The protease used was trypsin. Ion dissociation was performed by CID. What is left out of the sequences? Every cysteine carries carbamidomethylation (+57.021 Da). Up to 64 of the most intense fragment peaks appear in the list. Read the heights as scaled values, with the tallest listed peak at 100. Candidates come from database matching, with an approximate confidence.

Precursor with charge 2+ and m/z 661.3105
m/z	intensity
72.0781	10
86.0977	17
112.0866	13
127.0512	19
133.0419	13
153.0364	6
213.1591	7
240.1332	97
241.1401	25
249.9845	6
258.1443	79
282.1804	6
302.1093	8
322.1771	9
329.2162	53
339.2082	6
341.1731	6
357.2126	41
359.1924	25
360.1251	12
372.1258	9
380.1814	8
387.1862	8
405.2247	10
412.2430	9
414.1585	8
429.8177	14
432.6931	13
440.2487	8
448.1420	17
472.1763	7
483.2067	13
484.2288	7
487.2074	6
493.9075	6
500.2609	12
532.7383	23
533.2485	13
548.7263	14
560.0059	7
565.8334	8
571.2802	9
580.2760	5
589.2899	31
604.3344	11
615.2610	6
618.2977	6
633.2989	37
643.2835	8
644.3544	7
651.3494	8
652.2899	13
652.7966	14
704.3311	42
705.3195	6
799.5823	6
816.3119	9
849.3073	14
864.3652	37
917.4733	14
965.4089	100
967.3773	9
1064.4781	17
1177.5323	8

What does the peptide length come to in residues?
The peptide is 13 residues long.

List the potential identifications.
GSLVTCADNTGAR 99%

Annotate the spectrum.
m/z 965.4089: y9
m/z 240.1332: b3-18
m/z 258.1443: b3
m/z 329.2162: a4
m/z 704.3311: y7
m/z 357.2126: b4
m/z 633.2989: y6
m/z 864.3652: y8
m/z 589.2899: y11^2+
m/z 532.7383: y10^2+
m/z 127.0512: b2-18
m/z 86.0977: imm. L/I
m/z 1064.4781: y10
m/z 652.7966: prec-17^2+
m/z 133.0419: imm. C(cam)
m/z 432.6931: y8^2+
m/z 112.0866: imm. R-17
m/z 483.2067: y9^2+
m/z 500.2609: y5-18
m/z 72.0781: imm. V
m/z 440.2487: b5-18
m/z 213.1591: internal LV
m/z 339.2082: b4-18
m/z 618.2977: b6
m/z 580.2760: y11-18^2+